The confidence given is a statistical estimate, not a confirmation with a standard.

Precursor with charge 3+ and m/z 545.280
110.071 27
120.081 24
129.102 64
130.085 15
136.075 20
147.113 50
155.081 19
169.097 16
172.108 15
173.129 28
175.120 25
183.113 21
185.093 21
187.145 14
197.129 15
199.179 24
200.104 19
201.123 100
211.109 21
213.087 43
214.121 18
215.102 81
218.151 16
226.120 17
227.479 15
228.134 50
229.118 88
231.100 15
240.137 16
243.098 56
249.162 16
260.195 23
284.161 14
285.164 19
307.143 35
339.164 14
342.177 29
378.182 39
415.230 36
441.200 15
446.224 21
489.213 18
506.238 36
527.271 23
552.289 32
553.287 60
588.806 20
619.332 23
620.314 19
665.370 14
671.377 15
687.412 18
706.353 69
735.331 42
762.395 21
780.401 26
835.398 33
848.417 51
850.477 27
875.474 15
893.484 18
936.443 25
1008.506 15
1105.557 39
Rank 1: VNQIGSVTESLQAC[Carbamidomethyl]K
Estimated confidence: more likely than not
Runners-up: VNQIGSVTESIQAC[Carbamidomethyl]K - less likely
I/L variants: identical fragment masses.
Observed mass: 1632.818 Da
Annotation (best match):
m/z 129.102: y1-H2O
m/z 130.085: y1-NH3
m/z 147.113: y1
m/z 214.121: b2
m/z 307.143: y2
m/z 342.177: b3
m/z 378.182: y3
m/z 489.213: y4-NH3
m/z 506.238: y4
m/z 619.332: y5
m/z 706.353: y6
m/z 835.398: y7
m/z 936.443: y8

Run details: Sample species: Bos taurus. Sample conditions: strain: Holstein; material: rumen epithelium. Protein cleavage by trypsin. Recorded with HCD fragmentation (instrument: Q Exactive HF).